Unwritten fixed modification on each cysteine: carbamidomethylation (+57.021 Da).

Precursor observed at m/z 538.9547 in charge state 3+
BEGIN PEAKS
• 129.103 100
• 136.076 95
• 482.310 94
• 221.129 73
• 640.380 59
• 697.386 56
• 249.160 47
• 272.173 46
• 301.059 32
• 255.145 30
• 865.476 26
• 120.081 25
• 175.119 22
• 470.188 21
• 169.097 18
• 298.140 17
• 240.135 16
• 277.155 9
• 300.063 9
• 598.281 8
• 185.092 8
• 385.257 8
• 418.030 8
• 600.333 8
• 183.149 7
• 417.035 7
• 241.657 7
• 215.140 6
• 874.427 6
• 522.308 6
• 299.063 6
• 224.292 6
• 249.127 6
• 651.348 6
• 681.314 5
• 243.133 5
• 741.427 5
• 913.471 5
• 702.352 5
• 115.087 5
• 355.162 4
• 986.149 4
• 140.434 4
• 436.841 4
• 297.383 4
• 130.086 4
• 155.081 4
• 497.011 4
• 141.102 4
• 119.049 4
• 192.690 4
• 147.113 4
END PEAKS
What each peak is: y1 +R at 175.119 | y2 +P at 272.173 | y3 +L at 385.257 | y4 +P at 482.310 | y4^2 at 241.657 | y6 +TG at 640.380 | y7 +T at 741.427 | y9 +GD at 913.471 | b2 +YL at 277.155 | b8 at 874.427 | y2-17 at 255.145 | y5-17 at 522.308 | a2 at 249.160 | PA-28 internal at 141.102 | GP internal at 155.081 | PA internal at 169.097 | PAE internal at 298.140 | PAEG internal at 355.162 | PAEGD internal at 470.188 | immonium Y at 136.076
ID: YLKPAEGDTTGPLPR [99%]
PTMs: none; Molecular formula: C72H115N19O23; Bonds covered: 8 of 14; Cleavage: one end was not made by the enzyme

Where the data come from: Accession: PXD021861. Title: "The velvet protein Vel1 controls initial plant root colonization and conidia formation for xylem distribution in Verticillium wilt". Organism(s): Verticillium dahliae JR2. The sample: strain: JR2; material: mycelium; medium: potato dextrose medium; time: 72 h growth; extract: GFP-Trap affinity pull-down. Peptides were generated by digestion with trypsin. Mass spectrometer: Q Exactive HF. Note that fragments of known charge are reported as if singly charged.